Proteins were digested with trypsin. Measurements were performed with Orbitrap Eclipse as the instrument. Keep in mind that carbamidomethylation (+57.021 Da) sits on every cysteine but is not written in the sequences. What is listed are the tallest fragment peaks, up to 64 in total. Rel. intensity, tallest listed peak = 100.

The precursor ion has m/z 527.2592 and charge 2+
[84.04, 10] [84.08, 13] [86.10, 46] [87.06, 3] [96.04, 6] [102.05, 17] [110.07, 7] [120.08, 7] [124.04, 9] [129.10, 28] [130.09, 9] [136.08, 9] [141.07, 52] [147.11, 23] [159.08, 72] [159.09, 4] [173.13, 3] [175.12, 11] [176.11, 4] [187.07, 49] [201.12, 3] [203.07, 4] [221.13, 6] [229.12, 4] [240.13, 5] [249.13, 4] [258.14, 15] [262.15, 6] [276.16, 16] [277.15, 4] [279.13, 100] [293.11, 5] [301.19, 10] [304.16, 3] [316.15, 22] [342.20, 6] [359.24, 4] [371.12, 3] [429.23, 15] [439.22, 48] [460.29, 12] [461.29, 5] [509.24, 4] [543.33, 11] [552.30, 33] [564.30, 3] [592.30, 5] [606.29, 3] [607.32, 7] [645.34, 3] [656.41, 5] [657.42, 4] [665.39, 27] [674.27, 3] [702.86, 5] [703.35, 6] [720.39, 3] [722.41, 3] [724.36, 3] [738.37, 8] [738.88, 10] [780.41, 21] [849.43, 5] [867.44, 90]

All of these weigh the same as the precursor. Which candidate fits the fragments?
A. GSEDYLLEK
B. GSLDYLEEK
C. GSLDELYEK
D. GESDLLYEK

GESDLLYEK, option D. How many b and y ions does each candidate match? 4 for A, 3 for B, 5 for C and 8 for D.

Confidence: 99%
Interpreted peaks:
- Imm-E-18, 84.04
- Imm-K-17, 84.08
- Imm-L/I, 86.10
- Imm-E, 102.05
- y1-18, 129.10
- y1-17, 130.09
- Imm-Y, 136.08
- y1, 147.11
- a2, 159.08
- b2, 187.07
- internal-DL-28, 201.12
- internal-SD, 203.07
- internal-DL, 229.12
- y2-18, 258.14
- y2, 276.16
- internal-LY, 277.15
- internal-YE, 293.11
- internal-SDL, 316.15
- internal-DLL, 342.20
- b4-18, 371.12
- internal-SDLL, 429.23
- y3, 439.22
- y4, 552.30
- y5, 665.39
- y6, 780.41
- y7-18, 849.43
- y7, 867.44